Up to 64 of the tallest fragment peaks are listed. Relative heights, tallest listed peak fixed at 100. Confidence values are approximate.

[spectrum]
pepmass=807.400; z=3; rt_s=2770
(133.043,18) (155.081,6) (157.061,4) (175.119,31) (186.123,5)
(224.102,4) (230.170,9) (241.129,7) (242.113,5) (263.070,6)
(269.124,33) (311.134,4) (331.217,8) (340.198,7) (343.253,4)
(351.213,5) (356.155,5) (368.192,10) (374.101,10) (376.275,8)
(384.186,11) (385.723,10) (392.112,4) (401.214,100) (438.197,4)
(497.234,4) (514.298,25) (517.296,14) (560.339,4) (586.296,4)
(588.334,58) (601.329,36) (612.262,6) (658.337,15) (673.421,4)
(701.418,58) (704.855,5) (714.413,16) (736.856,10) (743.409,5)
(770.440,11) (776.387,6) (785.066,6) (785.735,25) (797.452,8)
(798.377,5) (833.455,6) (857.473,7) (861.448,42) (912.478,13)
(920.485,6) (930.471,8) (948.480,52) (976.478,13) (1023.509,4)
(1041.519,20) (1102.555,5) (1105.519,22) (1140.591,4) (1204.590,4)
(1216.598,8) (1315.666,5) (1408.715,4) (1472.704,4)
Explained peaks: {"175.119": "y1+ +R", "401.214": "y3+ +PE", "514.298": "y4+ +L", "601.329": "y5+ +S", "714.413": "y6+ +L", "976.478": "y8+ +DM[+15.9949]", "1105.519": "y9+ +E", "1204.590": "y10+ +V", "1472.704": "y13+ +PGN", "736.856": "y13++", "331.217": "b1+ +[+229.1629]-T", "517.296": "b2+ +W", "588.334": "b3+ +A", "701.418": "b4+ +I", "861.448": "b5+ +C[+57.0215]", "948.480": "b6+ +S", "1102.555": "b8+ +PG", "1216.598": "b9+ +N", "1315.666": "b10+ +V", "384.186": "y3-NH3+", "797.452": "y7-CH4SO+", "912.478": "y8-CH4SO+", "1041.519": "y9-CH4SO+", "1140.591": "y10-CH4SO+", "1408.715": "y13-CH4SO+", "704.855": "y13-CH4SO++", "930.471": "b6-H2O+", "560.339": "a3+", "673.421": "a4+", "833.455": "a5+", "920.485": "a6+", "155.081": "internal PG", "224.102": "internal SPG-H2O", "242.113": "internal SPG", "263.070": "internal DM[+15.9949]", "269.124": "internal PGN", "356.155": "internal SPGN", "368.192": "internal PGNV", "374.101": "internal EDM[+15.9949]-H2O", "392.112": "internal EDM[+15.9949]", "497.234": "internal PGNVE", "612.262": "internal PGNVED", "133.043": "immonium C(cam)", "230.170": "tag ion"}
Best hit: [+229.1629]-TWAIC[+57.0215]SPGNVEDM[+15.9949]LSLPER
Estimated probability: 99%
Other candidates: -
Formula: C101[13C]4H167N26[15N]O34S2; Calculated mass: 2419.1715 Da; Explained intensity: 83%; Bond coverage: 15 of 18; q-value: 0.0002; Species: Oceanidesulfovibrio marinus; Order taken from the database: P7-G8, D12-M13, P17-E18

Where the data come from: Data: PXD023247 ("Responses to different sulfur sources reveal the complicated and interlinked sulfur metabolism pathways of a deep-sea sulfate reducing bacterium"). The sample was taken from Oceanidesulfovibrio marinus. Experimental condition: run type: fraction series; strain: CS1; material: cells. The peptides come from proteins digested with trypsin. Fragmentation by HCD; spectra measured on Q Exactive Plus.